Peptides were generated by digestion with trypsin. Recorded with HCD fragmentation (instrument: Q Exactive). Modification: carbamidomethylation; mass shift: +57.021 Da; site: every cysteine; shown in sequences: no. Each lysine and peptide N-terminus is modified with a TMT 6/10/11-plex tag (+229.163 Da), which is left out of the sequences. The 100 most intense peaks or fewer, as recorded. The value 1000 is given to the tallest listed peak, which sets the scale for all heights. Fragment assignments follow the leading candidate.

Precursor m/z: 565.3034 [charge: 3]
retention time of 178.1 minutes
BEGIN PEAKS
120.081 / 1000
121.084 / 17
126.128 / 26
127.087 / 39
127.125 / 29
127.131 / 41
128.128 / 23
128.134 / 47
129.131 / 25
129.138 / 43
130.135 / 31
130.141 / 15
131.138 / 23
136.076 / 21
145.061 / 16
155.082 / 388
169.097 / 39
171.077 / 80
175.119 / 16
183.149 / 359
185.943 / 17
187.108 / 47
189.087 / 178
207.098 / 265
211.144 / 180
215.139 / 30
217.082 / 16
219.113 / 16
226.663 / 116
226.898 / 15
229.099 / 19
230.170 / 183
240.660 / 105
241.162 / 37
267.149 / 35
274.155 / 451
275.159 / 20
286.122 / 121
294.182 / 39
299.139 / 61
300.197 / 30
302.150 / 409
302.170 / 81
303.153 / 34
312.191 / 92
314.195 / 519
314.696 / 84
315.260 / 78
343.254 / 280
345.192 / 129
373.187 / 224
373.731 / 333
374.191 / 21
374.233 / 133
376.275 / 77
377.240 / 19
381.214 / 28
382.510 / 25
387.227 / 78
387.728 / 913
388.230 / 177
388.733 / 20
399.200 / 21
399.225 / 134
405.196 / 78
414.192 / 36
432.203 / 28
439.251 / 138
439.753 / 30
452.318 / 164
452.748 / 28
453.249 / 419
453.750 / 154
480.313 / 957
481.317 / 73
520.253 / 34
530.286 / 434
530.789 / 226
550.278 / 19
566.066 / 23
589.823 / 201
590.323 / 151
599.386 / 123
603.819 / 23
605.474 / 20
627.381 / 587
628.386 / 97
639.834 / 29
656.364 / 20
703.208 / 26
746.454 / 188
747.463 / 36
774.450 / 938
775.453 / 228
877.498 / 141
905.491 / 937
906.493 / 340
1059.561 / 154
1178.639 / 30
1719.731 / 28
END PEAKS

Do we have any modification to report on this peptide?
No modifications to list.

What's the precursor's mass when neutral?
1692.888 Da = 3 × (m/z − 1.00728).

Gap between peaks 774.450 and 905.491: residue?
Spacing 131.041 -> methionine (M), residue mass 131.040.

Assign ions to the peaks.
120.081 = immonium F | 121.084 = immonium F iso1 | 126.128 = reporter | 127.087 = int(PG-CO) | 127.125 = reporter | 127.131 = reporter | 128.128 = reporter | 128.134 = reporter | 129.131 = reporter | 129.138 = reporter | 130.135 = reporter | 130.141 = reporter | 131.138 = reporter | 155.082 = int(PG) | 169.097 = int(AP) | 183.149 = int(PL-CO) | 189.087 = y2-H2O | 207.098 = y2 | 211.144 = int(PL) | 215.139 = int(LT) | 219.113 = int(FA) | 229.099 = int(MP) | 230.170 = intact tag | 240.660 = b2²⁺ | 241.162 = b2²⁺ iso1 | 286.122 = int(MPG) | 294.182 = int(PLT-H2O) | 302.150 = int(PGF) | 302.170 = y3-H2O | 303.153 = int(PGF) iso1 | 312.191 = int(PLT) | 314.195 = b3²⁺ | 314.696 = b3²⁺ iso1 | 315.260 = a1 | 343.254 = b1 | 373.187 = int(PGFA) | 374.191 = int(PGFA) iso1 | 387.728 = b4²⁺ | 388.230 = b4²⁺ iso1 | 388.733 = b4²⁺ iso2 | 399.225 = y4-H2O | 432.203 = int(HFF) | 452.318 = a2 | 453.249 = b5²⁺ | 453.750 = b5²⁺ iso1 | 480.313 = b2 | 481.317 = b2 iso1 | 530.286 = b7²⁺ | 530.789 = b7²⁺ iso1 | 599.386 = a3 | 603.819 = b8²⁺ | 627.381 = b3 | 628.386 = b3 iso1 | 746.454 = a4 | 747.463 = a4 iso1 | 774.450 = b4 | 775.453 = b4 iso1 | 877.498 = a5 | 905.491 = b5 | 906.493 = b5 iso1 | 1059.561 = b7

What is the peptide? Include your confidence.
1. LHFFMPGFAPLTS - 0.99

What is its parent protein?
Tubulin beta-4A chain (TUBB4A, P04350), residues 263 to 275; it is shared, with other genes numbering 7.